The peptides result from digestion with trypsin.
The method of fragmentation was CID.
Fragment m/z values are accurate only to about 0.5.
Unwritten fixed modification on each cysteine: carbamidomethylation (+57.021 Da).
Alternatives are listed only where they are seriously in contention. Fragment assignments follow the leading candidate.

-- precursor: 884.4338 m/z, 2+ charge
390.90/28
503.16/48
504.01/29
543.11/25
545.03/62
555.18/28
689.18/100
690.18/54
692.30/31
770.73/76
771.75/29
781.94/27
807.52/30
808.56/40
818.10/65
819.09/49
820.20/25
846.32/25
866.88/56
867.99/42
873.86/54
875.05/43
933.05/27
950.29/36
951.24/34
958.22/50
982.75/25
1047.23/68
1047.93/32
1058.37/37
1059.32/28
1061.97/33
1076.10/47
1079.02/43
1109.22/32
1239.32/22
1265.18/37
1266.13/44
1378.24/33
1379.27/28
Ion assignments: 503.16 = y5 | 689.18 = y7 +GE | 818.10 = y8 +E | 770.73 = y14++ | 390.90 = b3 +NLY | 950.29 = b8 | 1265.18 = b11 +EGE | 933.05 = b8-NH3 | 690.18 = y7 M+1
Top hit: NLYIM[+15.9949]DALEGETGGIR
Match probability: 90%
Other candidates: -
Molecular formula: C75H122N20O27S
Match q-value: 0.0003
Measured neutral mass: 1766.853 Da
Order taken from the database: N1-L2, I4-L8, G10-E11, T12-R16